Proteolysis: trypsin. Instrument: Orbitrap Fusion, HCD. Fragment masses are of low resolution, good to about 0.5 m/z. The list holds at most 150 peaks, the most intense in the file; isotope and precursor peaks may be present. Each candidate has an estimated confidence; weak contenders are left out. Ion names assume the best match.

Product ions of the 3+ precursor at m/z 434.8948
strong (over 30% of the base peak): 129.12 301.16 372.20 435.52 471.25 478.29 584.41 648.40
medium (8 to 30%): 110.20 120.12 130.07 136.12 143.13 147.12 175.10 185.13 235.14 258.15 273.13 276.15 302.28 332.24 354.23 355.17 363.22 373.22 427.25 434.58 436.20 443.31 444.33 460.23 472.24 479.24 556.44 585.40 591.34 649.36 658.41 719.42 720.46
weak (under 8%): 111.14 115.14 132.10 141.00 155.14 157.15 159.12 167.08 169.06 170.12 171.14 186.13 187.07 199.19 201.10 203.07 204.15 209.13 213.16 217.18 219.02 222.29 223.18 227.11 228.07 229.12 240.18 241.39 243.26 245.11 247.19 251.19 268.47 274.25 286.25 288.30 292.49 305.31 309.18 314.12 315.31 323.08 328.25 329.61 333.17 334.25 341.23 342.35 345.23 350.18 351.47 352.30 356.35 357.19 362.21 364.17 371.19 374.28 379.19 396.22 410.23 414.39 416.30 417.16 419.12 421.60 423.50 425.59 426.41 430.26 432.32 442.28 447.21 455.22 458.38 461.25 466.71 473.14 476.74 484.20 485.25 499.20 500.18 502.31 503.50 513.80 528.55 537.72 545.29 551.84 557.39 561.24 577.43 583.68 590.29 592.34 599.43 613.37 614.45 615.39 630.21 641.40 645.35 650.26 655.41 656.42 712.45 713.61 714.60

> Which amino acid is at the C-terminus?
Lysine [K].

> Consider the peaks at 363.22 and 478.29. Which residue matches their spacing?
The step is 115.07; aspartate (D) has residue mass 115.03 and matches it.

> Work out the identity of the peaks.
147.12 = y1 +K, 276.15 = y2 +E, 363.22 = y3 +S, 478.29 = y4 +D, 591.34 = y5 +I, 648.40 = y6 +G, 719.42 = y7 +A, 301.16 = b2 +HY, 372.20 = b3 +A, 471.25 = b4 +V, 584.41 = b5 +L, 655.41 = b6 +A, 712.45 = b7 +G, 357.19 = b7²⁺, 129.12 = y1-H2O, 258.15 = y2-H2O, 460.23 = y4-H2O, 354.23 = b3-H2O, 273.13 = a2, 443.31 = a4, 136.12 = imm Y, 364.17 = y3 13C, 472.24 = b4 13C, 479.24 = y4 13C, 585.40 = b5 13C, 649.36 = y6 13C, 720.46 = y7 13C

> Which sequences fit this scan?
#1 HYAVLAGIDSEK (very high)

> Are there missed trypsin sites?
Zero missed sites.

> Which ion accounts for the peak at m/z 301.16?
mz=301.16; ion=b2; description=the first 2 residues (HY), charge 1+

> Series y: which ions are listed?
y1, y2, y3, y4, y5, y6 and y7.